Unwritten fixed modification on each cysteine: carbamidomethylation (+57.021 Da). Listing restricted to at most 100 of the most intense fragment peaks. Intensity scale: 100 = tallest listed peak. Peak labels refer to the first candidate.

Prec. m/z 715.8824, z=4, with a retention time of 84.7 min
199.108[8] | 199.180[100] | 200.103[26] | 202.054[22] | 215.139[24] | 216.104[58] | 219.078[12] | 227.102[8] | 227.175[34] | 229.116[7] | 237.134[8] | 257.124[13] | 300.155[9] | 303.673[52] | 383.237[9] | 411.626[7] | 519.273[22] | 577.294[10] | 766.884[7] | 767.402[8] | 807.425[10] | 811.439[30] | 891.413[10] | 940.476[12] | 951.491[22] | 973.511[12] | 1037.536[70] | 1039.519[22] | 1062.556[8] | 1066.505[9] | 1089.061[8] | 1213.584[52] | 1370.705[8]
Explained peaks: y3 +HVK (383.24), y7 (811.44), y8 +E (940.48), y9 +P (1037.54), y9++ (519.27), y12 +GLY (1370.71), y14++ +KD (807.43), y19++ (1089.06), b2 +LI (227.18), a2 (199.18), PE-CO internal (199.11), LT internal (215.14), PE internal (227.10), VH internal (237.13), ELG internal (300.16)
Match: LILGSSLTELGYKDGLYPESQNVHVK [0.90]
Share of listed intensity explained: 50%
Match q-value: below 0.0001
Order not fixed by the main ion series: L3-L7, T8-Y12, K13-D14, G15-Y17, S20-V23, H24-K26

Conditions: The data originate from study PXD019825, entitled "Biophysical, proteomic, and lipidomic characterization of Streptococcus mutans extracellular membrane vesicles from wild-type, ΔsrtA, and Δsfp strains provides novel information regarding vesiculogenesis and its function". Taxonomy: Streptococcus mutans serotype C. Experimental condition: material: cytoplasmic membrane; medium: Terleckyj defined medium; genotype: wild type. Enzymatic digestion was performed using trypsin. Acquisition was done on Q Exactive HF.